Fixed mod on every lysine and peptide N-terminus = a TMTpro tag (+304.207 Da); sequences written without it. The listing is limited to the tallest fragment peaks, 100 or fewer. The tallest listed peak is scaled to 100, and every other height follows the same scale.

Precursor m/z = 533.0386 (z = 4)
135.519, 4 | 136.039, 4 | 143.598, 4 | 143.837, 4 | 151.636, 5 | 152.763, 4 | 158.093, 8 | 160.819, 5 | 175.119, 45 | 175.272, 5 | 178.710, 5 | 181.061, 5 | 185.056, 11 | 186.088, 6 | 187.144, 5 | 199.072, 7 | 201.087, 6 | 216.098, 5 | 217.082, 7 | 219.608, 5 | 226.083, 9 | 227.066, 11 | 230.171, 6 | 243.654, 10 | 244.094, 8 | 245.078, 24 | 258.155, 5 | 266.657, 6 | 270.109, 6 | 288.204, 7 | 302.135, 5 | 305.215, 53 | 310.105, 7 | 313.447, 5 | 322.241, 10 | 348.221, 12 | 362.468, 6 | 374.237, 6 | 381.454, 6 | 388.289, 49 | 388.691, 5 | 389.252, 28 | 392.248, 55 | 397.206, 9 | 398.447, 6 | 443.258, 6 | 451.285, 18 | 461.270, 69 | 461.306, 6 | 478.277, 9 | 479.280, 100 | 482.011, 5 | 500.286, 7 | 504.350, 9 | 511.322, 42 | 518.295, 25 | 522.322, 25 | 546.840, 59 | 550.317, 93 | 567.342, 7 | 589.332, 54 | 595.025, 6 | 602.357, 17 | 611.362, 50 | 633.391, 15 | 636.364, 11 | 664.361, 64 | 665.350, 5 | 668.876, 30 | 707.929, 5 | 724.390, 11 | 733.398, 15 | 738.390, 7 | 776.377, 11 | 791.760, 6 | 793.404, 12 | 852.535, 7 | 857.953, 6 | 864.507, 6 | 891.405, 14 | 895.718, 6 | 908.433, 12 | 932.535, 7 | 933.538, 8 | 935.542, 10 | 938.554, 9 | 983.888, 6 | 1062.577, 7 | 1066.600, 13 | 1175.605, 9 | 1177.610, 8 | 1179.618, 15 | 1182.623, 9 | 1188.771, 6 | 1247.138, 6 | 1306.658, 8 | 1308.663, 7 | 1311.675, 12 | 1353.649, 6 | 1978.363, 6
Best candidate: SSANEDEAKAETIR [99%]
Mods: only the fixed ones; Elemental formula: C76[13C]14H151N21[15N]4O33; Precursor mass error: -0.2 ppm; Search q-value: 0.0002; Taxon: Mus musculus; Observed mass: 2128.125 Da; Order not shown by the fragments: none
Fragment annotation:
479.280 b2
550.317 b3
461.270 b2-H2O
664.361 b4
546.840 y7 2+
392.248 b1
589.332 y5
305.215 cleaved tag
611.362 y8 2+
175.119 y1
511.322 y6 2+
668.876 y9 2+
389.252 y3
522.322 a3
518.295 y4
245.078 internal ED
451.285 a2
602.357 y8-H2O 2+
633.391 internal EAK
733.398 y10 2+
891.405 b6-NH3
793.404 b5
908.433 b6
724.390 y10-H2O 2+
227.066 internal ED-H2O
636.364 a4
776.377 b5-NH3
226.083 internal NE-H2O
504.350 internal AK
244.094 internal NE
158.093 y1-NH3
288.204 y2
217.082 internal ED-CO
500.286 y4-H2O
186.088 internal AN
201.087 internal EA
216.098 internal NE-CO
302.135 internal AET

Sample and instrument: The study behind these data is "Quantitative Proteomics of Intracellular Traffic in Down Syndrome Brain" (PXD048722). This sample is of Mus musculus origin. Experimental condition: strain: Ts65Dn x B6C3F1 offspring; material: cerebral cortex synaptic fraction; extract: Triton-insoluble synaptic fraction. The digesting enzyme was trypsin. Instrument of acquisition: Orbitrap Fusion.